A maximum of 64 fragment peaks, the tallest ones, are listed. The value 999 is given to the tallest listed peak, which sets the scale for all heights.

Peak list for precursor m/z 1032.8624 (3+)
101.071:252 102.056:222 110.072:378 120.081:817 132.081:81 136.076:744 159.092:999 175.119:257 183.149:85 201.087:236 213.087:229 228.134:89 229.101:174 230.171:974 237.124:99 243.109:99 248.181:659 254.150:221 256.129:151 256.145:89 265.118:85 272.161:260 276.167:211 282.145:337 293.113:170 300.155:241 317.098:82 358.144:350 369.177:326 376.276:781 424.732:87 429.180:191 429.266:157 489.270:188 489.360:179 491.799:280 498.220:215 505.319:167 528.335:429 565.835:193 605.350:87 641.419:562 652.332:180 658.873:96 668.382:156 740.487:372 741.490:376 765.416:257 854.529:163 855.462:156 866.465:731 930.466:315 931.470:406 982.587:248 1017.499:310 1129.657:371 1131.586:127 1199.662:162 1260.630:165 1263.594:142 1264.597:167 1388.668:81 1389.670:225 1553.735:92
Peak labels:
m/z 175.119: y1+ +R
m/z 276.167: y2+ +T
m/z 930.466: y7+
m/z 1017.499: y8+ +S
m/z 1388.668: y11+ +EEL
m/z 429.266: b2+ +[+229.1629]-AQ
m/z 528.335: b3+ +V
m/z 641.419: b4+ +L
m/z 740.487: b5+ +V
m/z 854.529: b6+ +N
m/z 982.587: b7+ +Q
m/z 1129.657: b8+ +F
m/z 1389.670: y22-H2O++
m/z 101.071: imm Q
m/z 102.056: imm E
m/z 120.081: imm F
m/z 136.076: imm Y
m/z 159.092: imm W
m/z 230.171: tag ion
Peptide call: [+229.1629]-AQVLVNQFWETYEELSPWIEETR (0.99)
Mods: a TMT 6/10/11-plex tag on the N-terminus | Precursor mass error: +6.8 ppm | Explained intensity: 43% | Bond coverage: 12 of 22 | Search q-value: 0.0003 | From protein: Microtubule-actin cross-linking factor 1, isoforms 6/7 (MACF1, O94854) | Residues the ladder does not order: A1-Q2, W9-Y12, E13-L15, P17-E21

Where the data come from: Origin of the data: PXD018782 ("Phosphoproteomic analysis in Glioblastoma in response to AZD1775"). The sample was sourced from Homo sapiens. Proteins were subjected to digestion with trypsin. Spectra were acquired by HCD fragmentation.